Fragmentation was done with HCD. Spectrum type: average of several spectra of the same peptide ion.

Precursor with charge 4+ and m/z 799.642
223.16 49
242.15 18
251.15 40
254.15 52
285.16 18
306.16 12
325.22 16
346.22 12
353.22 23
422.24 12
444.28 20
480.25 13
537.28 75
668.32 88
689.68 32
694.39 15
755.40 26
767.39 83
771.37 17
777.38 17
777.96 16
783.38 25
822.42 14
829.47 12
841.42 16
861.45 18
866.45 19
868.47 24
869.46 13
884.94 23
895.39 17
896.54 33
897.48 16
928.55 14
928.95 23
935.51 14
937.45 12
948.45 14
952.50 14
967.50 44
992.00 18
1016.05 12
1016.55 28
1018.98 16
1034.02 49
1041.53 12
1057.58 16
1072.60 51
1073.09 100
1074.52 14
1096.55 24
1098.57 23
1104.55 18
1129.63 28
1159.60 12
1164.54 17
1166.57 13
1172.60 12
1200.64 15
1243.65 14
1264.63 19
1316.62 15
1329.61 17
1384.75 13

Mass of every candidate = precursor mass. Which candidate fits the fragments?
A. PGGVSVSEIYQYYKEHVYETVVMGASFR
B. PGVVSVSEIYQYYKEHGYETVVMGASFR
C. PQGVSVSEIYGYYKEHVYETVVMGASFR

Answer: B

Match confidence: confident
Peak identities: 254.15 b3; 325.22 a4; 353.22 b4; 422.24 b5-H2O; 480.25 y4; 537.28 y5; 668.32 y6; 755.40 b8; 767.39 y7; 777.38 b20+++; 866.45 y8; 868.47 b9; 937.45 y16++; 948.45 y24+++; 967.50 y9; 1018.98 y17++; 1096.55 y10; 1159.60 b11; 1164.54 y19++; 1264.63 b22++; 1316.62 y12